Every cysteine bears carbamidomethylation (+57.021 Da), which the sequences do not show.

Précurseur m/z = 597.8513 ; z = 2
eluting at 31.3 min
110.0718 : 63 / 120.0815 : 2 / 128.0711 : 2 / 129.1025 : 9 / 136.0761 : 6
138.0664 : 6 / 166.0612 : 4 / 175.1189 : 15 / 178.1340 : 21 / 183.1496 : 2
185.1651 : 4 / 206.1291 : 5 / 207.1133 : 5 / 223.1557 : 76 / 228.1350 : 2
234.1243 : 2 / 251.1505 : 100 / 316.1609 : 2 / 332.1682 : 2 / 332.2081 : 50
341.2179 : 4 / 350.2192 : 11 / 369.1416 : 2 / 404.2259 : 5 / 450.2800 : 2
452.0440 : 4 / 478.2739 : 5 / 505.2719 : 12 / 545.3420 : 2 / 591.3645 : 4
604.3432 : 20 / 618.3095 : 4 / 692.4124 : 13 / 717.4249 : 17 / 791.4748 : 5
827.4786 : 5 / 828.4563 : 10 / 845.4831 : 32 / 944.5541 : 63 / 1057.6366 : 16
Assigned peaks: 175.1189 -> y1, 404.2259 -> y4, 505.2719 -> y5, 604.3432 -> y6, 717.4249 -> y7, 845.4831 -> y8, 944.5541 -> y9, 1057.6366 -> y10, 251.1505 -> b2, 350.2192 -> b3, 478.2739 -> b4, 591.3645 -> b5, 791.4748 -> b7, 316.1609 -> y3-NH3, 827.4786 -> y8-H2O, 828.4563 -> y8-NH3, 332.2081 -> b3-H2O, 223.1557 -> a2, 450.2800 -> a4, 228.1350 -> internal VQ, 341.2179 -> internal LVQ, 110.0718 -> immonium H
Best hit: HLVQLVTAASR
Reliability: 0.99
Modified residues: none
Formula: C52H91N17O15
Intensity explained: 85%
Backbone bonds with an ion: 8 of 10
From protein: Homologous recombination OB-fold protein (HROB, Q8N3J3)
Location: 371-381
Organism: Homo sapiens
Stretches of unproven order: A8-S10

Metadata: Sample source (organism): Homo sapiens. Fragmented by HCD.